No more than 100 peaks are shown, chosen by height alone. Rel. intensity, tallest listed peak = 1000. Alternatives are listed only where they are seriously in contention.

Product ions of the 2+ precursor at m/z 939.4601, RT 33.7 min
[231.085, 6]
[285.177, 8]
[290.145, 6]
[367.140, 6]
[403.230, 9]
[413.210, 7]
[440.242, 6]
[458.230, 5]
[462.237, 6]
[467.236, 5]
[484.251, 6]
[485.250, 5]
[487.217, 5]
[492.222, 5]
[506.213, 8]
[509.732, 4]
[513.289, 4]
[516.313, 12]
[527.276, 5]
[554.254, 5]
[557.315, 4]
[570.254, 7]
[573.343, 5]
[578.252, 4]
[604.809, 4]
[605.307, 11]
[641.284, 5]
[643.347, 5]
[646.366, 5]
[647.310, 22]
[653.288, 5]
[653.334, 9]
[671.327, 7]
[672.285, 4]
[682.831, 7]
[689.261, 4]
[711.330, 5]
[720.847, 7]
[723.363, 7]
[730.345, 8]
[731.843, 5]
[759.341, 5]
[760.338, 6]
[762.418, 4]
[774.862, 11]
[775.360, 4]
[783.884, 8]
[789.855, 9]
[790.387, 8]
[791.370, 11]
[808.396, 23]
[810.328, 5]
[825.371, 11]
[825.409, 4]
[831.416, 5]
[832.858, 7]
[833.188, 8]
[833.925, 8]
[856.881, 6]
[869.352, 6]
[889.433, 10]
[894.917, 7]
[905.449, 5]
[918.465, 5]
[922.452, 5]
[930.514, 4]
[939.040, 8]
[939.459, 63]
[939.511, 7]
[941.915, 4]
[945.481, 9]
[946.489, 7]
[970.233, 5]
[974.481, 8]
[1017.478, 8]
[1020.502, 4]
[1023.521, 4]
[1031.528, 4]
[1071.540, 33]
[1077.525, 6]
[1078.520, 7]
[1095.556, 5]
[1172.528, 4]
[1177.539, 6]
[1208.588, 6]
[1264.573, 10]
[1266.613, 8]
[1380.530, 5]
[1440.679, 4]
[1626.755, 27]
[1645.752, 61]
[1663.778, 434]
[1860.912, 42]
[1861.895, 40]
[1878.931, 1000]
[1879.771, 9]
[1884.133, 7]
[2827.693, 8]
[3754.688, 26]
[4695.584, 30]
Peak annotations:
413.210 y(3)
484.251 y(4)
647.310 y(5)
945.481 y(8)
1663.778 y(15)
440.242 b(4)
527.276 b(5)
711.330 y(13)-NH3 2+
774.862 y(14)-H2O 2+
1645.752 y(15)-H2O
939.459 p 2+
462.237 GQIY internal
487.217 PQSSS internal
775.360 y(14)-H2O 2+ 13C
946.489 y(8) 13C
Shortlist:
  TIPQSSSTMGQIYAEHK (confidence 60%)
Likely co-fragmented peptide: TLVQNDHPNSQEILDR, 2+, precursor 939.97. Ions: y(2) 290.145, y(3) 403.230, y(4) 516.313, b(7) 808.396, b(8) 905.449, y(9) 1071.540

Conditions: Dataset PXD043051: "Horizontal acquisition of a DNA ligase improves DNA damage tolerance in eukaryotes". Species of origin: Adineta vaga. Sample conditions: material: whole animal soluble protein extract. The peptides result from digestion with trypsin. The spectra were recorded on timsTOF Pro.